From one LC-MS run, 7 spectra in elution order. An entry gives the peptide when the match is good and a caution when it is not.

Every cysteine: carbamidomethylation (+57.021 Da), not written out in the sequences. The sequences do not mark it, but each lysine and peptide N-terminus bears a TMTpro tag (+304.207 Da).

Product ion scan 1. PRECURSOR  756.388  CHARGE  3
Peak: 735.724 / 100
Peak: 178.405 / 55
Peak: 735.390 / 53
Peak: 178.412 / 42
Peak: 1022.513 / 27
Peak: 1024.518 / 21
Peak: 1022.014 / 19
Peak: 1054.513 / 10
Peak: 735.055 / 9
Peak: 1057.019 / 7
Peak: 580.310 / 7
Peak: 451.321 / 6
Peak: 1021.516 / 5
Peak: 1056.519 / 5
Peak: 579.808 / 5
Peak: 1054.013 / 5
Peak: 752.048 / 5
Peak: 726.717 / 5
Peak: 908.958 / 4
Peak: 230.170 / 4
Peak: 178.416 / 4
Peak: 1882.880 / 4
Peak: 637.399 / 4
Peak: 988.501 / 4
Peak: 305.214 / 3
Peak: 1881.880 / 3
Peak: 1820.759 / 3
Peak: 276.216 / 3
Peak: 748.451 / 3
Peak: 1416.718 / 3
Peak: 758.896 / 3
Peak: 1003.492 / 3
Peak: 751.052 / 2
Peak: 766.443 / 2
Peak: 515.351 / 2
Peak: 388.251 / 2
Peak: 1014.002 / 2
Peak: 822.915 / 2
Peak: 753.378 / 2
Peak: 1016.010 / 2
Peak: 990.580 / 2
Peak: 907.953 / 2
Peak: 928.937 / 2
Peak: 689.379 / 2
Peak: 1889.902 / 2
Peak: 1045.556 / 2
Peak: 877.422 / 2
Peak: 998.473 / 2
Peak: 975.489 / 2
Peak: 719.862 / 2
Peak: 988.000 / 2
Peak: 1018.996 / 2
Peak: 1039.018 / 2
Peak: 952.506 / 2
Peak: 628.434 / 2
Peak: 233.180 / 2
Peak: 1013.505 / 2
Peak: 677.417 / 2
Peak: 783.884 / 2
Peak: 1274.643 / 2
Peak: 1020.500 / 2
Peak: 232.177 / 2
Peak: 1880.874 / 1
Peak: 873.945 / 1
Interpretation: M(+15.99)ATEVAADALGEEWK with a sodium ion in place of a proton (+21.982 Da); the site is not settled 0.40
Identified fragments:
whole tag: 305.214
y1: 451.321
y7^2+: 579.808
y7^2+ iso1: 580.310
y2: 637.399
b4-CH4SO: 689.379
precursor-CH4SO^3+: 735.055
b4: 753.378
y3: 766.443
b8-CH4SO: 1045.556

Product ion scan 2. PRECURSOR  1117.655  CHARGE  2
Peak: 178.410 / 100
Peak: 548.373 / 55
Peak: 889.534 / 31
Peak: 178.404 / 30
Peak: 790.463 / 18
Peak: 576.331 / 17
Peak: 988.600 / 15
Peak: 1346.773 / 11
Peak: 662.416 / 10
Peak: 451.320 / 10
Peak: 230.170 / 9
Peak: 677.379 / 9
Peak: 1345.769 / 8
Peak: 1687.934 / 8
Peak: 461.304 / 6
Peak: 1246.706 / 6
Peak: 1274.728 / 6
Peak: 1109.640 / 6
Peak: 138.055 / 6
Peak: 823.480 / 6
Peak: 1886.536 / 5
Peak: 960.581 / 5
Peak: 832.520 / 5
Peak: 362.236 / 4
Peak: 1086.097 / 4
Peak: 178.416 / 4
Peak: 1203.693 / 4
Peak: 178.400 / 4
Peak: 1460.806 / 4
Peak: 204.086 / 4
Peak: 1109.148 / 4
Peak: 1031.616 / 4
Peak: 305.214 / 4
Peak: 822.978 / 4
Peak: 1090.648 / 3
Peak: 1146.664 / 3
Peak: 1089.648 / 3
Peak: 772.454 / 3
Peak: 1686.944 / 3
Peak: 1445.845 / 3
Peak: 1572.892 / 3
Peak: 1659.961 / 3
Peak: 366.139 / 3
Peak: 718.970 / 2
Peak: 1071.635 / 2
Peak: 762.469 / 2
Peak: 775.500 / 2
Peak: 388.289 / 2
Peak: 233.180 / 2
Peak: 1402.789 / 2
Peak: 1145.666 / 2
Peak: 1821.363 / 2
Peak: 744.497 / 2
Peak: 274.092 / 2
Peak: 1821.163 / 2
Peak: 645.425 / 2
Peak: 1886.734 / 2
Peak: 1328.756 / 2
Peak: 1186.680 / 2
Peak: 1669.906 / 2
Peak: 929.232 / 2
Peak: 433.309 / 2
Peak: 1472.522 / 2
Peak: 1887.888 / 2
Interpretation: GVDTLVVTNAAGGLNPK 0.99
Share of listed intensity explained: 55%
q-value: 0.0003
Identified fragments:
whole tag: 305.214
b1: 362.236
a2: 433.309
y1: 451.320
b2: 461.304
y2: 548.373
b3: 576.331
y3: 662.416
b4: 677.379
a5: 762.469
b5-H2O: 772.454
y4: 775.500
b5: 790.463
y5: 832.520
b6: 889.534
y7: 960.581
b7: 988.600
y8: 1031.616
b8-H2O: 1071.635
b8: 1089.648
b8 iso1: 1090.648
precursor-NH3^2+: 1109.148
precursor-NH3^2+ iso1: 1109.640
y9: 1145.666
y9 iso1: 1146.664
b9: 1203.693
y10: 1246.706
b10: 1274.728
b11: 1345.769
b11 iso1: 1346.773
b12: 1402.789
b14: 1572.892
b15-NH3: 1669.906
b15: 1686.944

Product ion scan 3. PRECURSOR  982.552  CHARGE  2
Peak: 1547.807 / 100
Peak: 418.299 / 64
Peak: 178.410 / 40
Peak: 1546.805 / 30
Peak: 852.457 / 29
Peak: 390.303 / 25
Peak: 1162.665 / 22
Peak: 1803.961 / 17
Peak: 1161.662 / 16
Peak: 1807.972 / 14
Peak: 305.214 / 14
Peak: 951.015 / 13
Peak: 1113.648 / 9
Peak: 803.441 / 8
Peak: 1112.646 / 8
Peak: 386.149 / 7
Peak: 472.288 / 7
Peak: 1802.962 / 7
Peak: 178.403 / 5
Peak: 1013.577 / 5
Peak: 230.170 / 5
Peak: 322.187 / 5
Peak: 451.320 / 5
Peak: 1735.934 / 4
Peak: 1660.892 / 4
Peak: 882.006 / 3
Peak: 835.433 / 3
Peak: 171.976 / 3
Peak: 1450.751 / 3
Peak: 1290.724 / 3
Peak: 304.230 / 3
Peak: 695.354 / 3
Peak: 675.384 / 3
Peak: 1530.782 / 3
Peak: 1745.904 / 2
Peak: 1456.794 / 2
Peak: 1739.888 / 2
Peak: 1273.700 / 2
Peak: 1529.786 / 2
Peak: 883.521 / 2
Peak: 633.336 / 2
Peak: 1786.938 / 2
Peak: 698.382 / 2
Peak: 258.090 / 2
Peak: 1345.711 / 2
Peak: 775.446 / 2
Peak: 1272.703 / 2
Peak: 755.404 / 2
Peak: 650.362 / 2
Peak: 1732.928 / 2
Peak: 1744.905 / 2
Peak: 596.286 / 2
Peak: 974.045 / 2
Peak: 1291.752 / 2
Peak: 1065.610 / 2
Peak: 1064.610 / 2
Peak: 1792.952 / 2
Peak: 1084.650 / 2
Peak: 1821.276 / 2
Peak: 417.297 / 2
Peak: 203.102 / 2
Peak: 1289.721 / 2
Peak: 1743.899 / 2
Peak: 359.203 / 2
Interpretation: LPCQPLVPGPELRPS 0.99
Share of listed intensity explained: 52%
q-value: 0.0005
Identified fragments:
y2: 203.102
whole tag: 305.214
y3: 359.203
internal-PCQ: 386.149
a1: 390.303
b1: 418.299
y4: 472.288
internal-PCQPL: 596.286
internal-PGPELR: 650.362
b3: 675.384
internal-PCQPLV: 695.354
y6: 698.382
y7: 755.404
a4: 775.446
b4: 803.441
y8-NH3: 835.433
y8: 852.457
precursor-NH3^2+: 974.045
b6: 1013.577
y10: 1064.610
y10 iso1: 1065.610
a7: 1084.650
b7: 1112.646
b7 iso1: 1113.648
y11: 1161.662
y11 iso1: 1162.665
y12-NH3: 1272.703
y12-NH3 iso1: 1273.700
y12: 1289.721
y14-NH3: 1529.786
y14-NH3 iso1: 1530.782
y14: 1546.805

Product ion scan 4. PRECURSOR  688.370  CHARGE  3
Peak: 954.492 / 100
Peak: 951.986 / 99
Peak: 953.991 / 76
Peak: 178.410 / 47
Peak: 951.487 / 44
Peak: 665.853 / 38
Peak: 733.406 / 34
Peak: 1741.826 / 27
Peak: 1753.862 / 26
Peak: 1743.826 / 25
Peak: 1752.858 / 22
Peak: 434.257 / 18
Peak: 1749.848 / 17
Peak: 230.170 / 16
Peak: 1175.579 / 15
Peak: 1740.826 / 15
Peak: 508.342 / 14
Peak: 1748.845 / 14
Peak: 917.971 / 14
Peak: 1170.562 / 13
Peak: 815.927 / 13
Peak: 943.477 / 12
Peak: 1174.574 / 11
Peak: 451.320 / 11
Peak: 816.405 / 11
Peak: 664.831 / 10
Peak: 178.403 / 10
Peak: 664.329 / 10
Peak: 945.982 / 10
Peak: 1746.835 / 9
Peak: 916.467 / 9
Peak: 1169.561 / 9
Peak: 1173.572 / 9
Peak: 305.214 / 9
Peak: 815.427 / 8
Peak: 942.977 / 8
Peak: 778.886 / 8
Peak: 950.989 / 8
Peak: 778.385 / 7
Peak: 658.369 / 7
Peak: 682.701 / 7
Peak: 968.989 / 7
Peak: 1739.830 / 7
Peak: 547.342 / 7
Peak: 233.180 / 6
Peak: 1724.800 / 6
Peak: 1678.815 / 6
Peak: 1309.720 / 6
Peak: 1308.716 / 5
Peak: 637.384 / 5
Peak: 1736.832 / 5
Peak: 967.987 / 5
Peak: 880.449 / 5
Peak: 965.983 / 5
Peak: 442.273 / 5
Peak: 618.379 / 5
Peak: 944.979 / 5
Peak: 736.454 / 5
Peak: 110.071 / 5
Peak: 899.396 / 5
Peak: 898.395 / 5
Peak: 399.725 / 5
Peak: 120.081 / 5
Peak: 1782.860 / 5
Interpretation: EIADGLCLEVEGK and a sodium ion in place of a proton (+21.982 Da), position not fixed by the fragments 0.90
Identified fragments:
whole tag: 305.214
b1: 434.257
y1: 451.320
y2: 508.342
b2: 547.342
b3: 618.379
y3: 637.384
y9^2+: 665.853
precursor-NH3^3+: 682.701
b4: 733.406
y4: 736.454
y12^2+: 815.427
y12^2+ iso1: 815.927

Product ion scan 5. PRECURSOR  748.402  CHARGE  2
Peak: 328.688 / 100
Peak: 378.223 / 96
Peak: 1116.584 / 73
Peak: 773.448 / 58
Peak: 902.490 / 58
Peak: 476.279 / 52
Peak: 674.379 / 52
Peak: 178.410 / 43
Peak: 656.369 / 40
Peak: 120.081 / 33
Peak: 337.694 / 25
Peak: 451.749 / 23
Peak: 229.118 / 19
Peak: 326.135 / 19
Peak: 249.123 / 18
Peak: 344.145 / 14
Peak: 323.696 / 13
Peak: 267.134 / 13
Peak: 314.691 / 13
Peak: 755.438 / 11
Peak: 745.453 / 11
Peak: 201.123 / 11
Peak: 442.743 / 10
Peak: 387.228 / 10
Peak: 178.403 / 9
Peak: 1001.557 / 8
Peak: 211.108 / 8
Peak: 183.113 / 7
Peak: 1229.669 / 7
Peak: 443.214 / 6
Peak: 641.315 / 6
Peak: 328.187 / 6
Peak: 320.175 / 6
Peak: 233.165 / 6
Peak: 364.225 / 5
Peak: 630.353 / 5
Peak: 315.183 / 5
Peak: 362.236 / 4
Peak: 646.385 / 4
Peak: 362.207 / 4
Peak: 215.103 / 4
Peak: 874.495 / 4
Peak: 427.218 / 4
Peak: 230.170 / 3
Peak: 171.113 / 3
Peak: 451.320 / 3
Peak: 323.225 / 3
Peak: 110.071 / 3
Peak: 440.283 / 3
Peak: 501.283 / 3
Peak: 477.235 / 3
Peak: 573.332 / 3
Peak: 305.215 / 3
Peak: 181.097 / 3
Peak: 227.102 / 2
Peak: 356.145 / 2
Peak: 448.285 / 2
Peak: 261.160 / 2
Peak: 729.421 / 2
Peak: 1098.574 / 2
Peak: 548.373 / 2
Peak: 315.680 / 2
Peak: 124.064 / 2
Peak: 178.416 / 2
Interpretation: GNPTVEVDLFT 0.99
Share of listed intensity explained: 59%
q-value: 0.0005
Identified fragments:
immonium F: 120.081
internal-TV-H2O: 183.113
internal-TV: 201.123
internal-VE-H2O: 211.108
internal-VD: 215.103
internal-VE: 229.118
internal-LF-CO: 233.165
y2-H2O: 249.123
internal-LF: 261.160
y2: 267.134
whole tag: 305.215
internal-EVD-H2O: 326.135
internal-VEV: 328.187
internal-EVD: 344.145
y3-H2O: 362.207
b1: 362.236
internal-PTVE: 427.218
internal-VEVD: 443.214
a2: 448.285
b2: 476.279
y4-H2O: 477.235
b3: 573.332
internal-PTVEVD: 641.315
a4: 646.385
b4-H2O: 656.369
b4: 674.379
a5: 745.453
b5-H2O: 755.438
b5: 773.448
a6: 874.495
b6: 902.490
b7: 1001.557
b8-H2O: 1098.574
b8: 1116.584
b9: 1229.669

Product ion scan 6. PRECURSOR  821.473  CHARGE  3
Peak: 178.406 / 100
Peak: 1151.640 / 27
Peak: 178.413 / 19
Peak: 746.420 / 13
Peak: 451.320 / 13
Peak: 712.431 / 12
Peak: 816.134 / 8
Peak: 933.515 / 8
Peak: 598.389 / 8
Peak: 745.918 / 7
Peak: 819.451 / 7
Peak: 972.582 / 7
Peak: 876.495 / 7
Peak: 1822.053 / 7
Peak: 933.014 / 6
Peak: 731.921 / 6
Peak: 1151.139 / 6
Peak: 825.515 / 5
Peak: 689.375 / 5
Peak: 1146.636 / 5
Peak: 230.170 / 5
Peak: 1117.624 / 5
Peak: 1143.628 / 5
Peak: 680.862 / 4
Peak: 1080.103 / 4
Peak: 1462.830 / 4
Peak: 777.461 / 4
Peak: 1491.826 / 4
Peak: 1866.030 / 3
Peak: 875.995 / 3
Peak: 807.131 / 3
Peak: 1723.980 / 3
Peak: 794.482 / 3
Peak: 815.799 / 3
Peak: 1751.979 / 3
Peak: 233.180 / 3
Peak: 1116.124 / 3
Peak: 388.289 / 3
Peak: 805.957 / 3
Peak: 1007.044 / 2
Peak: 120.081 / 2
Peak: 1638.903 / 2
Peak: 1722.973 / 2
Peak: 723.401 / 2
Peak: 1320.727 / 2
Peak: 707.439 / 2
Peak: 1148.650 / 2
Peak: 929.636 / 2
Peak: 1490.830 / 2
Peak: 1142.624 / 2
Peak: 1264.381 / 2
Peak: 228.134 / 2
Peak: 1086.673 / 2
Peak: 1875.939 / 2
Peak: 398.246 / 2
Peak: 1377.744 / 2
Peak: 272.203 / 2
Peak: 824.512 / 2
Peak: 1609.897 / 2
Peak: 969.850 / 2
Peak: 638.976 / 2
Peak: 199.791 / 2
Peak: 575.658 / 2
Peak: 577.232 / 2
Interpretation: GYLRPETAQGIFLNFK 0.99
Share of listed intensity explained: 31%
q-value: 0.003
Identified fragments:
immonium F: 120.081
y1: 451.320
y2: 598.389
b10-NH3^2+: 680.862
b10^2+: 689.375
y3: 712.431
b11^2+: 745.918
b11^2+ iso1: 746.420
b4-NH3: 777.461
b4: 794.482
precursor-NH3^3+: 815.799
b12^2+: 819.451
y4: 825.515
b13^2+: 875.995
b14^2+: 933.014
b14^2+ iso1: 933.515
y5: 972.582
b9: 1320.727
b10: 1377.744
a11: 1462.830
b11: 1490.830

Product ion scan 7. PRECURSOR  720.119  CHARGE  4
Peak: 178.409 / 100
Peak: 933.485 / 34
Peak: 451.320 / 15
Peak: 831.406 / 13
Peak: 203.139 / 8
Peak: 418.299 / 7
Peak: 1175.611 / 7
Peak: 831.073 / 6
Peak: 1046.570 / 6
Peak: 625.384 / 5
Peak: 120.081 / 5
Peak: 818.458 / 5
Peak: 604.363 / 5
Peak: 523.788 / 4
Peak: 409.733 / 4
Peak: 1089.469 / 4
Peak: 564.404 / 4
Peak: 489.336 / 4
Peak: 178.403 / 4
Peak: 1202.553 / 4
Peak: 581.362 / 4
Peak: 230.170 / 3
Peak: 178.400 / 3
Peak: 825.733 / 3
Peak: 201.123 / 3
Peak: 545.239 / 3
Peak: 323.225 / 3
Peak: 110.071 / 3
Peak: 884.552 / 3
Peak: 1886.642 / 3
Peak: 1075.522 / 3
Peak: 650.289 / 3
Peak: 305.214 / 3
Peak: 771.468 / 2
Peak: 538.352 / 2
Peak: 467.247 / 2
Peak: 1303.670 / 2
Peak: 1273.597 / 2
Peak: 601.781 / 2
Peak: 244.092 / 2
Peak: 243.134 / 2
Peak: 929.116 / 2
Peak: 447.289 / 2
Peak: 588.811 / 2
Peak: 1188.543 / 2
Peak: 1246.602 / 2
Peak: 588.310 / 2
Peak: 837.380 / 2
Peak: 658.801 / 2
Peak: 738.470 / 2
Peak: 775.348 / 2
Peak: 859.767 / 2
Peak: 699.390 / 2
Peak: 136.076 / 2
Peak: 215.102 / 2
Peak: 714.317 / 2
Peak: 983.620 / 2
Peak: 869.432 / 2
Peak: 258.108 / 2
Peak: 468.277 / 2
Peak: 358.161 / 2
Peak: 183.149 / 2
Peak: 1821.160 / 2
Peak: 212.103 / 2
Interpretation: LADDVDLEQVANETHGHVGADLAAL 0.90
Share of listed intensity explained: 31%
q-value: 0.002
Identified fragments:
immonium H: 110.071
y2: 203.139
internal-GAD: 244.092
whole tag: 305.214
internal-DLE: 358.161
b1: 418.299
b2: 489.336
b3: 604.363
b5: 818.458
b21^3+: 831.073
b21^3+ iso1: 831.406
b6: 933.485
b7: 1046.570
b8: 1175.611
b9: 1303.670

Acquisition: This sample is of Homo sapiens origin. Conditions of this sample: strain: HCT116; material: cell lysate; extract: soluble fraction after 48-58 °C heat gradient; multiplexed treatments: water control, O-acetyl-ADP-ribose, ADP-ribose, nicotinamide, NAD, AMP (1 mM each). The enzyme used for digestion was trypsin. The instrument in this experiment was Orbitrap Fusion Lumos; ions were fragmented by HCD.